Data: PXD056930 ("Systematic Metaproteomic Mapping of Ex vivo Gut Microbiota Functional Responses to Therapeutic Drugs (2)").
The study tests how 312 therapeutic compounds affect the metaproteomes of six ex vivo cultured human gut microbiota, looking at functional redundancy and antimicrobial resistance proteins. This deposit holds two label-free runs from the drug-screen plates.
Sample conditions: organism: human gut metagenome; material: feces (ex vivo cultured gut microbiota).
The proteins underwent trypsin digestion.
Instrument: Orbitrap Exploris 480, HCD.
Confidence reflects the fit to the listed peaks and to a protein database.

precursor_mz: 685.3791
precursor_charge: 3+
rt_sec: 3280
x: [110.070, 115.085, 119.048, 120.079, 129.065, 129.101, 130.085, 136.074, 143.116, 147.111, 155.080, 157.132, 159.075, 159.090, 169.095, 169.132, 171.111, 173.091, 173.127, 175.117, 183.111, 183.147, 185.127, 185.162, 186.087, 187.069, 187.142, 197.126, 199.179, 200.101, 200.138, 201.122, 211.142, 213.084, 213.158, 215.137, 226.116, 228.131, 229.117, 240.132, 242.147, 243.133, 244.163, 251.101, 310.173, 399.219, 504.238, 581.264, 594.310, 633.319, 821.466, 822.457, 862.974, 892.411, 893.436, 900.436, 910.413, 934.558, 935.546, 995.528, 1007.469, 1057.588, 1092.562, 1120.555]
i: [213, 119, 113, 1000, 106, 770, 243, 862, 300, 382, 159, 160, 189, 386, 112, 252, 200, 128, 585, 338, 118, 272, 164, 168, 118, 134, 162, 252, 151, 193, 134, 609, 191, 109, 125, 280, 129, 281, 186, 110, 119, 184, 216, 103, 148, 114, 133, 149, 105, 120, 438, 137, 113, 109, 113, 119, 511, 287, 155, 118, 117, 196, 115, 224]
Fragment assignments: 129.101: y1-H2O | 130.085: y1-NH3 | 136.074: immonium Y | 147.111: y1 | 173.127: a2 | 183.111: b2-H2O | 201.122: b2 | 310.173: y2 | 399.219: internal GLVE | 504.238: b9(2+) | 581.264: internal PRPDD | 821.466: y7 | 862.974: y15(2+) | 892.411: b8-H2O | 910.413: b8 | 934.558: y8 | 1007.469: b9 | 1092.562: a10 | 1120.555: b10
Peptide call: SLEPRPDDPILGLVELYK, 90%
Calculated monoisotopic mass: 2053.1096 Da
Precursor error: +2.9 ppm
Intensity explained: 41%
Bonds covered: 8 of 17
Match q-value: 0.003
Observed mass: 2053.115 Da
Peptide ends: one end was not made by the enzyme
Order not shown by the fragments: S1-L2, P4-D8, G12-L16